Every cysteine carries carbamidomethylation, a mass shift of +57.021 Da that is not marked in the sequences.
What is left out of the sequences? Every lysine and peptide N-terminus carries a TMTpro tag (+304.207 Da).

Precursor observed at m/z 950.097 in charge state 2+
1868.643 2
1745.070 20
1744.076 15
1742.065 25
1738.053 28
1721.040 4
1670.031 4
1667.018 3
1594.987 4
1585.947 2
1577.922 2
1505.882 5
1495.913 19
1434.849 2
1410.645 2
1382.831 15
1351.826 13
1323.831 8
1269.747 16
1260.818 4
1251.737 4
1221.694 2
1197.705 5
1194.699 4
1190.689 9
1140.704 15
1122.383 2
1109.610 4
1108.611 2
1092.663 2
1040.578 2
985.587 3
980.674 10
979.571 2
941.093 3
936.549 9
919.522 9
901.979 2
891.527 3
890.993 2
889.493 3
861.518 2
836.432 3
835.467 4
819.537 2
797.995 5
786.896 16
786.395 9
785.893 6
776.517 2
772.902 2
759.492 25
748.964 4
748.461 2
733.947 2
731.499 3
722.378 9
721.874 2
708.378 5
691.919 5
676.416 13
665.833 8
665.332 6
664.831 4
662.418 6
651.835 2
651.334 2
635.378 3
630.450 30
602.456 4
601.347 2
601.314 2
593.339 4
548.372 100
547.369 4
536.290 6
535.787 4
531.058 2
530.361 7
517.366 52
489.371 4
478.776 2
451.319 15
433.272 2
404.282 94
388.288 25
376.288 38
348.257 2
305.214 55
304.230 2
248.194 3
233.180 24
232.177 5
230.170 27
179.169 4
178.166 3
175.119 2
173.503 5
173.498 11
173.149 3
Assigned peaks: 305.214 (whole tag) | 376.288 (a1) | 404.282 (b1) | 451.319 (y1) | 489.371 (a2) | 517.366 (b2) | 530.361 (y2-H2O) | 548.372 (y2) | 593.339 (int. CK) | 602.456 (a3) | 630.450 (b3) | 635.378 (y5++) | 676.416 (b6++) | 691.919 (y6++) | 722.378 (int. ECK) | 731.499 (a4) | 748.461 (y7++) | 748.964 (y7++ isotope) | 759.492 (b4) | 835.467 (int. IECK) | 891.527 (a5) | 919.522 (b5) | 941.093 (precursor-H2O++) | 980.674 (y3) | 1140.704 (y4) | 1251.737 (y5-H2O) | 1269.747 (y5) | 1323.831 (a6) | 1351.826 (b6) | 1382.831 (y6) | 1495.913 (y7)
Best candidate: VIIECKPK [99%]
Mods: only the fixed ones; Calculated monoisotopic mass: 1898.1845 Da; Cleavages seen: 7 of 7; Source protein: Contactin-1 (Cntn1, Q63198); Protein positions: 432-439; Species: Rattus norvegicus; Residues whose order the peaks leave open: none

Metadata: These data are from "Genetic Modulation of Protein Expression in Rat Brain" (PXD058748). The analysed material came from Rattus norvegicus. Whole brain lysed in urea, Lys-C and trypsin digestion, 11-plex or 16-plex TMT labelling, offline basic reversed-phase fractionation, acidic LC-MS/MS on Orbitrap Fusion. Conditions of this sample: material: whole brain. Peptides were produced with trypsin as the protease. The mass spectrometer used was Orbitrap Fusion, with HCD as the fragmentation method.